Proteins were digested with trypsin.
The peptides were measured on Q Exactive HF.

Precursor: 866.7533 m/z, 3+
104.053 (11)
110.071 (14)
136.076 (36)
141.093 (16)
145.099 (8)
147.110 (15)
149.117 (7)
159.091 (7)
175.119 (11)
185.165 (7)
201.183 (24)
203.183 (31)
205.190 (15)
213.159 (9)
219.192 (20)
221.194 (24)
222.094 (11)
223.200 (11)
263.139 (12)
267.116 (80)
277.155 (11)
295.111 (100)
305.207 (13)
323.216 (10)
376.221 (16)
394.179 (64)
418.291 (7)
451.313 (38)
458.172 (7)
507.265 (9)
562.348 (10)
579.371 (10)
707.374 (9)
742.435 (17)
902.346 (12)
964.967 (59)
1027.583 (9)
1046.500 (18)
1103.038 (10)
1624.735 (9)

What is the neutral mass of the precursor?
2597.238 Da. Working: subtract the proton mass 1.00728 from the m/z, then multiply by 3.

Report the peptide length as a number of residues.
18 residues.

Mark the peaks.
295.111 b2, 267.116 a2, 394.179 b3, 964.967 y13++, 451.313 y1, 136.076 immonium Y, 1046.500 y14++, 742.435 y3, 376.221 internal YVL, 263.139 internal YV, 104.053 immonium M, 277.155 internal LY, 1103.038 y15++, 562.348 y2-NH3, 579.371 y2, 1027.583 y5, 507.265 b4, 213.159 internal VL, 707.374 y8++, 159.091 immonium W, 185.165 internal VL-CO

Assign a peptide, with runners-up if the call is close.
- MYVLYPSSEDRDDWVYQK(itraq8), 0.99